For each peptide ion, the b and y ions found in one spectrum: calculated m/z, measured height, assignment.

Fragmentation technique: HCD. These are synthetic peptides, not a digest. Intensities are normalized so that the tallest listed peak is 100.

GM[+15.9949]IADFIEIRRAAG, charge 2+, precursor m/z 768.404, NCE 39
147.076 2 y2
374.215 10 y4
389.185 2 b4
443.267 4 y8^2
516.801 100 y9^2
530.316 3 y5
574.315 5 y10^2
643.400 11 y6
772.442 4 y7
885.526 5 y8
1032.595 5 y9
1147.622 6 y10

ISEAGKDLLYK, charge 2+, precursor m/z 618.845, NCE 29
147.113 23 y1
201.123 17 b2
310.176 21 y2
330.166 5 b3
401.203 1 b4
423.260 4 y3
454.266 13 y8^2
518.787 24 y9^2
536.344 7 y4
562.303 100 y10^2
651.371 9 y5
701.346 9 b7
779.466 5 y6
814.430 11 b8
836.488 26 y7
907.525 26 y8
927.515 15 b9
1036.567 21 y9
1090.578 8 b10
1123.599 21 y10

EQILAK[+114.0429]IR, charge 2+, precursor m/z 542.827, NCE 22
175.119 46 y1
258.108 38 b2
288.203 43 y2
371.193 17 b3
414.277 27 y6^2
530.341 100 y3
601.378 95 y4
714.462 96 y5
827.546 43 y6

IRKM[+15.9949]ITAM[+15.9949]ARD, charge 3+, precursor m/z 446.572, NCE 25
134.045 2 y1
254.613 4 y4^2
270.192 4 b2
273.165 14 b4^2
290.131 11 y5^2
329.707 40 b5^2
340.655 15 y6^2
361.183 24 y3
380.231 40 b6^2
397.197 4 y7^2
398.287 19 b3
415.749 21 b7^2
470.715 2 y8^2
489.267 5 b8^2
508.218 48 y4
534.762 8 y9^2
545.323 16 b4
579.255 100 y5
612.813 9 y10^2
658.407 10 b5
680.303 58 y6
759.455 2 b6
793.387 7 y7

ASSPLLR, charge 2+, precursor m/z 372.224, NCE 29
159.076 56 b2
175.119 36 y1
246.108 7 b3
249.674 65 y4^2
288.203 25 y2
293.190 6 y5^2
401.287 37 y3
498.340 100 y4
585.372 85 y5

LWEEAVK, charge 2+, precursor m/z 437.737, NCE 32
147.113 23 y1
246.181 19 y2
300.171 16 b2
317.218 20 y3
381.195 3 y6^2
446.261 23 y4
575.304 100 y5
761.383 93 y6

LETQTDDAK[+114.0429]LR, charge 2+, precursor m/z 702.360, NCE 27
175.119 8 y1
243.134 44 b2
288.203 12 y2
344.182 10 b3
466.743 2 y7^2
472.240 4 b4
530.341 11 y3
530.773 6 y8^2
573.288 6 b5
581.297 59 y9^2
601.378 18 y4
645.818 11 y10^2
716.405 18 y5
831.432 44 y6
874.379 3 b8
932.480 100 y7
1060.538 25 y8
1116.517 3 b9
1161.586 47 y9
1229.601 2 b10
1290.628 4 y10

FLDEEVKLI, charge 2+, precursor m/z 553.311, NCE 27
132.102 8 y1
245.186 10 y2
261.160 44 b2
373.281 27 y3
376.187 14 b3
472.349 12 y4
479.776 3 y8^2
487.763 2 b8^2
505.229 3 b4
601.392 12 y5
634.272 5 b5
730.435 16 y6
733.340 8 b6
845.461 100 y7
958.546 16 y8
974.519 6 b8

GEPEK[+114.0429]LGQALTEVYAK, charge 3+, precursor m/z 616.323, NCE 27
147.113 5 y1
187.071 21 b2
218.150 5 y2
355.690 4 y6^2
381.213 9 y3
412.232 5 y7^2
480.282 7 y4
511.779 1 y9^2
609.324 13 y5
655.305 2 b5
710.372 64 y6
717.901 7 y12^2
768.389 6 b6
782.422 2 y13^2
823.456 30 y7
830.949 100 y14^2
894.493 22 y8
1022.552 2 y9
1024.506 4 b9
1079.573 10 y10
1192.657 4 y11

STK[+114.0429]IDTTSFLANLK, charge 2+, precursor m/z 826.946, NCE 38
147.113 41 y1
189.087 16 b2
260.197 38 y2
374.240 65 y3
431.225 97 b3
445.277 100 y4
544.309 13 b4
558.361 39 y5
659.336 5 b5
705.429 20 y6
792.461 29 y7
893.509 23 y8
994.557 32 y9
1109.584 94 y10
1222.668 42 y11

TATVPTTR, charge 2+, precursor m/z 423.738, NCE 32
173.092 18 b2
175.119 11 y1
237.637 11 y4^2
274.140 11 b3
276.167 2 y2
377.214 4 y3
474.267 100 y4
573.336 18 y5
674.383 31 y6
745.420 4 y7

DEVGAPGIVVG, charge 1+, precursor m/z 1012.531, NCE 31
245.077 16 b2
274.176 4 y3
344.145 12 b3
401.167 23 b4
472.204 28 b5
541.334 100 y6
569.257 4 b6
612.372 5 y7
626.278 10 b7
739.362 23 b8
838.430 9 b9

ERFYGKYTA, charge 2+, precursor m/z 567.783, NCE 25
191.103 60 y2
286.151 8 b2
354.166 25 y3
391.203 7 b6^2
472.735 66 b7^2
503.261 36 y8^2
523.259 100 b8^2
539.282 7 y5
596.283 17 b4
653.304 15 b5
781.399 97 b6
944.462 57 b7